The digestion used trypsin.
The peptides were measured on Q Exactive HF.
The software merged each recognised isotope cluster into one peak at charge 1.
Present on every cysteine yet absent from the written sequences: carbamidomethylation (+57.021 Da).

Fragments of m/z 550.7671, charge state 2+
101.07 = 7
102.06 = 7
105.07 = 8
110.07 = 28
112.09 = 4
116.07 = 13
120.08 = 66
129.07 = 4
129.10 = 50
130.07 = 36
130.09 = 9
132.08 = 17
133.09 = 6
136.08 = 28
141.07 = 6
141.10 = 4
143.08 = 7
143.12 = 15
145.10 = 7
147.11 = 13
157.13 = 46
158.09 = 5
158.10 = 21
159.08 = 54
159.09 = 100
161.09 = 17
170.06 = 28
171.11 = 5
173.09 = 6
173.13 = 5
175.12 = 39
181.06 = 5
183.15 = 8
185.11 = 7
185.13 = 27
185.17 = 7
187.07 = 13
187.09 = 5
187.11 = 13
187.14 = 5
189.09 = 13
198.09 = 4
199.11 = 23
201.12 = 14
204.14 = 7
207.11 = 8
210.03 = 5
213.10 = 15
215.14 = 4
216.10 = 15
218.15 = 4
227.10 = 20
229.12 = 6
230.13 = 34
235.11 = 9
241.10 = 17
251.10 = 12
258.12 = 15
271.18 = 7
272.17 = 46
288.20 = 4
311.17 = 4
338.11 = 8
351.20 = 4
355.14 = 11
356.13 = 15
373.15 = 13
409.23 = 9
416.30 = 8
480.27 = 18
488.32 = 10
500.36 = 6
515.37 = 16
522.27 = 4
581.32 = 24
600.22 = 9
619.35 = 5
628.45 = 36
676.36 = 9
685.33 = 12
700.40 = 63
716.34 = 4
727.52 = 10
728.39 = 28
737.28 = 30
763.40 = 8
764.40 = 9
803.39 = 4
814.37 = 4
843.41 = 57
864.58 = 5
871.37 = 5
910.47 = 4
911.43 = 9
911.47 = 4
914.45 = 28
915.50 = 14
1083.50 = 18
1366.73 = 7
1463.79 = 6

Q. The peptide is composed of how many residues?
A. Its length is 9 residues.

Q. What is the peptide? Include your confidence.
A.
1) WADFTAHPR (0.99)

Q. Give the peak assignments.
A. y1 (175.12); y2 (272.17); y3 (409.23); y4 (480.27); y5 (581.32); y6 (728.39); y7 (843.41); y8 (914.45); b2 (258.12); b3 (373.15); y1-NH3 (158.09); b3-H2O (355.14); a2 (230.13); imm. H (110.07); imm. R-NH3 (112.09); imm. F (120.08); imm. W (159.09)

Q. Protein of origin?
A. TATA box-binding protein-associated factor RNA polymerase I subunit C (Taf1c, Q6PDZ2), residues 365 to 373.

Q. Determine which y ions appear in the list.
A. y1, y2, y3, y4, y5, y6, y7 and y8.

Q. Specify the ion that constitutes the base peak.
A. The ion imm. W accounts for m/z 159.09: the immonium ion of tryptophan.

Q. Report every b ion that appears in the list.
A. b2 and b3.